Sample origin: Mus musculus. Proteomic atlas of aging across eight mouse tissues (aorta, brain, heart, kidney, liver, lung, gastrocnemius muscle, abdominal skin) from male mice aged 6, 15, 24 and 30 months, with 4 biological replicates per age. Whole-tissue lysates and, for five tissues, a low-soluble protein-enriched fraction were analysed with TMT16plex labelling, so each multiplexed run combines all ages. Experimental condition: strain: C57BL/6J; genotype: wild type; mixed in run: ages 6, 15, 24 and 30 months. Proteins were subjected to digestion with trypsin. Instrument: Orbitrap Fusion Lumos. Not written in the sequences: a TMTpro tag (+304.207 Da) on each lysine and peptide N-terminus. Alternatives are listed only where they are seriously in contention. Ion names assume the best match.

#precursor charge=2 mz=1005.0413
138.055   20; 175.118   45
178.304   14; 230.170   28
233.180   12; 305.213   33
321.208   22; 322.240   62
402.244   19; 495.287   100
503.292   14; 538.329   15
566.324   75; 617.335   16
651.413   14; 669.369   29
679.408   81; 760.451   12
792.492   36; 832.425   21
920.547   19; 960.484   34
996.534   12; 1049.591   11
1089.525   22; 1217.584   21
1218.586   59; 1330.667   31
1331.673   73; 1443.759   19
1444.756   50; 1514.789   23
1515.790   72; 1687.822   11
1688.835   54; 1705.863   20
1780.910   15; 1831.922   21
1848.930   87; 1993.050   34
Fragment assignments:
y1 +R	175.12
y4 +GVA	402.24
y5 +T	503.29
y6 +N	617.34
y8 +SQ	832.43
y9 +Q	960.48
y10 +E	1089.53
y11 +Q	1217.58
y12 +L	1330.67
y13 +L	1443.76
y14 +A	1514.79
b1 +W[Trp->Kynurenin]	495.29
b2 +A	566.32
b3 +L	679.41
b4 +L	792.49
b5 +Q	920.55
b6 +E	1049.59
a2	538.33
a3	651.41
whole tag	305.21
Match: W[Trp->Kynurenin]ALLQEQSQNTGVAR
Confidence: good
Could also be: none
Modified residues: oxidation to kynurenine on W1
Calculated mass: 2008.0662 Da
Precursor mass error: +0.9 ppm
From protein: Keratin, type II cytoskeletal 79 (Krt79, Q8VED5)
Residues: 171-185
Neutral mass: 2008.068 Da
Stretches of unproven order: S8-Q9, G12-A14